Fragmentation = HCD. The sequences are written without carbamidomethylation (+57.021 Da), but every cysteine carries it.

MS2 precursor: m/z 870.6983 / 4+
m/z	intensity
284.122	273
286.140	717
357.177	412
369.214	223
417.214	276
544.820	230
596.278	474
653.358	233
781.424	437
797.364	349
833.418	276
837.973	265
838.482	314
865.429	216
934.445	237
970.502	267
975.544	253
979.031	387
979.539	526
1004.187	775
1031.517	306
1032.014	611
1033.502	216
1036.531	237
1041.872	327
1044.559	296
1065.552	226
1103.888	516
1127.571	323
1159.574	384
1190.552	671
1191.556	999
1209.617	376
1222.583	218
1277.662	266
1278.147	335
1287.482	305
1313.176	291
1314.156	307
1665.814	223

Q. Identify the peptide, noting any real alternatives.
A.
1. VADALTNAVAHVDDMPNALSALSDLHAHKLRVD, very high

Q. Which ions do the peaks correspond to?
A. y_28^3 at 1004.187; b_3 at 286.140; y_18^2 isotope at 979.539; y_31^3 at 1103.888; y_14^2 at 781.424; b_4 at 357.177; y_18^2 at 979.031; y_21^2 at 1159.574; y_29^3 at 1041.872; y_32^3 at 1127.571; y_7 at 838.482; y_19^2 at 1044.559; y_24^2 at 1313.176; y_27^3 at 970.502; b_13 at 1277.662; y_15^2 at 837.973; y_8 at 975.544; y_9^2 at 544.820; y_30^3 at 1065.552

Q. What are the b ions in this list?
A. b3, b4 and b13.

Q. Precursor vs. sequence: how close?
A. Taking 870.6980 as the calculated m/z, the error equals +0.4 ppm.

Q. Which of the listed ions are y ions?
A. y7, y8, y9, y14, y15, y18, y19, y21, y24, y27, y28, y29, y30, y31 and y32.

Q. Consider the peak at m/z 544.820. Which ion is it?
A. The m/z 544.820 peak is y_9^2, meaning the last 9 residues (LHAHKLRVD), charge 2+.